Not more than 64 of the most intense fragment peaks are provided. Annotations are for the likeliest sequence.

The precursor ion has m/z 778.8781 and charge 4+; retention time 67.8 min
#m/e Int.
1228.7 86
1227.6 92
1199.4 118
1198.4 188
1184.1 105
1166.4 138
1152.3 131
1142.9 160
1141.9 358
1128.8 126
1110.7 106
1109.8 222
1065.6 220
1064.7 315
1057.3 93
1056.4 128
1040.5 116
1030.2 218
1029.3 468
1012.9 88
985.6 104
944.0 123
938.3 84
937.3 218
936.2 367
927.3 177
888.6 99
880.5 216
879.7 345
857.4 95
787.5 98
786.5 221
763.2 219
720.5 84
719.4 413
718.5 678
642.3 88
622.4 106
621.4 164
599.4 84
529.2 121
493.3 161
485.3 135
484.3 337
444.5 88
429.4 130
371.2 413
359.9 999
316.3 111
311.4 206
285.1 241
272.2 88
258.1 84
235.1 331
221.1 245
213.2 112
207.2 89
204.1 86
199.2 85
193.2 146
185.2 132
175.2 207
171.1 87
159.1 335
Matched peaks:
| m/z | ion |
|---|---|
| 175.2 | y1 |
| 371.2 | y3 |
| 484.3 | y4 |
| 621.4 | y5 |
| 311.4 | y5(2+) |
| 718.5 | y6 |
| 359.9 | y6(2+) |
| 888.6 | y8 |
| 786.5 | y14(2+) |
| 879.7 | y16(2+) |
| 936.2 | y17(2+) |
| 1029.3 | y18(2+) |
| 1064.7 | y19(2+) |
| 1128.8 | y20(2+) |
| 285.1 | b2 |
| 642.3 | b5 |
| 857.4 | b8 |
| 429.4 | b8(2+) |
| 985.6 | b9 |
| 493.3 | b9(2+) |
| 1056.4 | b10 |
| 1012.9 | b18(2+) |
| 1141.9 | b21(2+) |
| 159.1 | W immonium |
| 485.3 | y4+i |
| 719.4 | y6+i |
| 1057.3 | b10+i |
Leading candidate: HM(ox)LEDSGAQAWLGERPDDAEGLPHIPVR, probability 0.99
Error: +0.0 ppm; Explained intensity: 59%; Bonds covered: 16 of 27; Source protein: Acyl-CoA synthase (MSMEG_5114, A0R2H4); Residues: 88-115; Taxon: Mycolicibacterium smegmatis; Observed mass: 3111.483 Da

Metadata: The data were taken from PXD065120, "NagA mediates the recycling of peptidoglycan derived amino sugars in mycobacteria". The sample analysed here came from Mycolicibacterium smegmatis. The sample: material: whole cells; medium: Middlebrook 7H9; time: mid-exponential phase (OD600 0.8); genotype: nagA deletion mutant. The proteins had been digested by trypsin. Source instrument: Orbitrap Fusion. Fragments were measured at unit resolution, so match them within 0.5 m/z.